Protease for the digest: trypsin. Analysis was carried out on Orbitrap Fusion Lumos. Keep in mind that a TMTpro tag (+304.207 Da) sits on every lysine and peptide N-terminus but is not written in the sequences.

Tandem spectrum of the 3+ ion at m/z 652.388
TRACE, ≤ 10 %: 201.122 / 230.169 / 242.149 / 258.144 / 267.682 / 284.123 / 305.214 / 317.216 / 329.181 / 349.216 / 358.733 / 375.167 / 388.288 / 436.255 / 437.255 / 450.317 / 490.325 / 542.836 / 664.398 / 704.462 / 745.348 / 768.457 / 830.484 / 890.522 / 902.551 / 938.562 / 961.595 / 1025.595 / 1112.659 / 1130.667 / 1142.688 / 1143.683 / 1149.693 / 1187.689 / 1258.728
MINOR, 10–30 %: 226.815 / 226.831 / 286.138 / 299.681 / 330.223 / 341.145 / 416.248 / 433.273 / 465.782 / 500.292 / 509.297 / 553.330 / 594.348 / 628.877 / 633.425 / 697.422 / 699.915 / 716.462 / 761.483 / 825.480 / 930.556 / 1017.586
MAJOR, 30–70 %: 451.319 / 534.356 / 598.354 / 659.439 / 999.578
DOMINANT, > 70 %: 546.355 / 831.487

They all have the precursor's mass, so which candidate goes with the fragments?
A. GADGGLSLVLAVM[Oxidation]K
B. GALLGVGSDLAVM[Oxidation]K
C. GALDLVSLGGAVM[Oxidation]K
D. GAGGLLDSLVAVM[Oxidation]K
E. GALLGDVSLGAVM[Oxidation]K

E (GALLGDVSLGAVM[Oxidation]K).

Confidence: 99%
Peak annotations: 201.122 [int(SL)]; 242.149 [int(LGA)]; 258.144 [int(SLG)]; 267.682 [y2-64(2+)]; 286.138 [int(LGD)]; 299.681 [y2(2+)]; 305.214 [intact tag]; 317.216 [y3-64(2+)]; 329.181 [int(SLGA)]; 349.216 [y3(2+)]; 375.167 [int(GAVM[Oxidation])]; 433.273 [b2]; 451.319 [y1]; 534.356 [y2-64]; 546.355 [b3]; 598.354 [y2]; 633.425 [y3-64]; 659.439 [b4]; 697.422 [y3]; 704.462 [y4-64]; 716.462 [b5]; 761.483 [y5-64]; 768.457 [y4]; 825.480 [y5]; 831.487 [b6]; 930.556 [b7]; 938.562 [y6]; 961.595 [y7-64]; 999.578 [b8-18]; 1017.586 [b8]; 1025.595 [y7]; 1112.659 [b9-18]; 1130.667 [b9]; 1187.689 [b10]; 1258.728 [b11]